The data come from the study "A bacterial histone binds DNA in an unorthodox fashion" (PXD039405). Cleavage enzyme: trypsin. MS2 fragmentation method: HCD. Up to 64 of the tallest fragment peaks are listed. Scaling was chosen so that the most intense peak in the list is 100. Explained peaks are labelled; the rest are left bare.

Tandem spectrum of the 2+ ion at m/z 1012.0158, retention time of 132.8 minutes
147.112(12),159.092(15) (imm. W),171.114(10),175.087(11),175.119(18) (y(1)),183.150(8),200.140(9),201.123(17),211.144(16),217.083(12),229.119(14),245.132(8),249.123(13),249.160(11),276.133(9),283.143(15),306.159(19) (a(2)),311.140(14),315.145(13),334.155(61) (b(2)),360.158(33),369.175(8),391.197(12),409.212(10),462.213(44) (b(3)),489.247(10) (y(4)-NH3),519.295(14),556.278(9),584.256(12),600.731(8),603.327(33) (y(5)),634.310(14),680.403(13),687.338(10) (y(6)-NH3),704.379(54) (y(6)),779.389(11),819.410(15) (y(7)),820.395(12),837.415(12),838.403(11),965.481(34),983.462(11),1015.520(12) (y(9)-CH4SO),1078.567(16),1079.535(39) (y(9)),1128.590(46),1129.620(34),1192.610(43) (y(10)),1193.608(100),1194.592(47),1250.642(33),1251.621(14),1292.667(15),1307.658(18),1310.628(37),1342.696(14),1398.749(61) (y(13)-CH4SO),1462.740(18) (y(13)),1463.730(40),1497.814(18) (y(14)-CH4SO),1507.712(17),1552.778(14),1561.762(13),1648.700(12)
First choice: FWQVGNVLM(ox)LDTPTMVR (prob. 99%)
Share of listed intensity explained: 35%; Bond coverage: 9 of 16; Organism: Bdellovibrio bacteriovorus; Neutral mass: 2022.017 Da; Order not shown by the fragments: F1-W2, G5-V7, M9-L10, P13-V16